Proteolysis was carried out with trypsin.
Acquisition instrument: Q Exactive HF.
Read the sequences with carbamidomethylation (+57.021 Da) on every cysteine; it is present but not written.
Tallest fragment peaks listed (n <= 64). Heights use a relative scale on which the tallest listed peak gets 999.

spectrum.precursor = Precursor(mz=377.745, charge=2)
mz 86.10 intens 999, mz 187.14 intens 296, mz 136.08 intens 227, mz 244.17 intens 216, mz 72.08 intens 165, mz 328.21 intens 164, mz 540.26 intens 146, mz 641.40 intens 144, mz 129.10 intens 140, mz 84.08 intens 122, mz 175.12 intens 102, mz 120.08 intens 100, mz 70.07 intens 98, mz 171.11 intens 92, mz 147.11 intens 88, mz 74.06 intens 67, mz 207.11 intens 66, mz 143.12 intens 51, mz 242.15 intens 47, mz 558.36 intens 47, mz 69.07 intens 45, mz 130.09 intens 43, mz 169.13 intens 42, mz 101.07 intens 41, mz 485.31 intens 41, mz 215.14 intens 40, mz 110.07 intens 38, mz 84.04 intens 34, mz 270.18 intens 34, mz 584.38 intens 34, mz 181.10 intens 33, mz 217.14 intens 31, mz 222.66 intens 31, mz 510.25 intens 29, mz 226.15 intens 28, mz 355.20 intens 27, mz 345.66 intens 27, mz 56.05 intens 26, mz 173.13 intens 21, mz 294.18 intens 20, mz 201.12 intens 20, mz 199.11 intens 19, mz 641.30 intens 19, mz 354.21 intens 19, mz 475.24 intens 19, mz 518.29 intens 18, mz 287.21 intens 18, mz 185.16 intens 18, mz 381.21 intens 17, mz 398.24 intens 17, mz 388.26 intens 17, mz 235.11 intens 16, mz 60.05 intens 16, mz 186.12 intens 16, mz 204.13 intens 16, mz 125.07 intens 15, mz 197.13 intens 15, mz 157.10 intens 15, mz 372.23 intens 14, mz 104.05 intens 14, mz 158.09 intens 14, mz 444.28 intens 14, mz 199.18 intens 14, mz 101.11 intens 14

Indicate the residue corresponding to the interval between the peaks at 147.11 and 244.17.
For a gap of 97.06, the match is proline (P), with residue mass 97.05.

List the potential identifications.
1) IGVLQPK (99%)

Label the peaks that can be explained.
70.07 = P immonium; 72.08 = V immonium; 84.04 = Q-NH3 immonium; 84.08 = K-NH3 immonium; 86.10 = L/I immonium; 101.07 = Q immonium; 101.11 = K immonium; 129.10 = y1-H2O+; 130.09 = y1-NH3+; 143.12 = a2+; 147.11 = y1+; 157.10 = GV internal; 171.11 = b2+; 226.15 = y2-H2O+; 242.15 = LQ internal; 244.17 = y2+; 270.18 = b3+; 354.21 = y3-H2O+; 355.20 = y3-NH3+; 372.23 = y3+; 398.24 = GVLQ internal; 485.31 = y4+; 584.38 = y5+; 641.40 = y6+